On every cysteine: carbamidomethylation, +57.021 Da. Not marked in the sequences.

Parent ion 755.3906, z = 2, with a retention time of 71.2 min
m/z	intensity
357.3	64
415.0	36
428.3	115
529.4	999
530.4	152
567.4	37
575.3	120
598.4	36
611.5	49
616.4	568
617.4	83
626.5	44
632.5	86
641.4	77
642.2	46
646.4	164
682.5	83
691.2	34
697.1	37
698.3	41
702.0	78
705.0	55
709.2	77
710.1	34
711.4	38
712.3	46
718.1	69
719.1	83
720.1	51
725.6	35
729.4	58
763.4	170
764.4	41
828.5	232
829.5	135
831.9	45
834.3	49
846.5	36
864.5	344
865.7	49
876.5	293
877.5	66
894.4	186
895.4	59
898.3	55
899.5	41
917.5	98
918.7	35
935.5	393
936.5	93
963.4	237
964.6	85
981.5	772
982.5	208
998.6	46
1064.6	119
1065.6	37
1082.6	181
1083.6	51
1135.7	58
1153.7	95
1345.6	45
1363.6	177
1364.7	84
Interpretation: DLQAFATFSPWVK 99%
Modified residues: none | Calculated monoisotopic mass: 1508.7664 Da | Intensity explained: 79% | From protein: Nucleolar protein 56 (TCDM_07668, V5AU06) | Location: 36-48 | Organism: Trypanosoma cruzi | Measured neutral mass: 1508.767 Da
Peak labels:
357.3 → b3
428.3 → b4
529.4 → y4
530.4 → y4 13C
575.3 → b5
598.4 → y5-H2O
616.4 → y5
617.4 → y5 13C
632.5 → y11-H2O++
641.4 → y11++
646.4 → b6
729.4 → b7-H2O
763.4 → y6
764.4 → y6 13C
846.5 → y7-H2O
864.5 → y7
865.7 → y7 13C
876.5 → b8-H2O
894.4 → b8
895.4 → b8 13C
917.5 → y8-H2O
918.7 → y8-H2O 13C
935.5 → y8
936.5 → y8 13C
963.4 → b9-H2O
964.6 → b9-H2O 13C
981.5 → b9
982.5 → b9 13C
1064.6 → y9-H2O
1082.6 → y9
1083.6 → y9 13C
1135.7 → y10-H2O
1153.7 → y10
1345.6 → b12-H2O
1363.6 → b12
1364.7 → b12 13C

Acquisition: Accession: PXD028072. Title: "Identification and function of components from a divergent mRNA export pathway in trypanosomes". The biological source of the sample is Trypanosoma cruzi Dm28c. Sample details: strain: Dm28c; treatment: pull-down bait TcSub2. The protease used was trypsin. MS instrument: LTQ Orbitrap XL ETD. Fragment masses are of low resolution, good to about 0.5 m/z.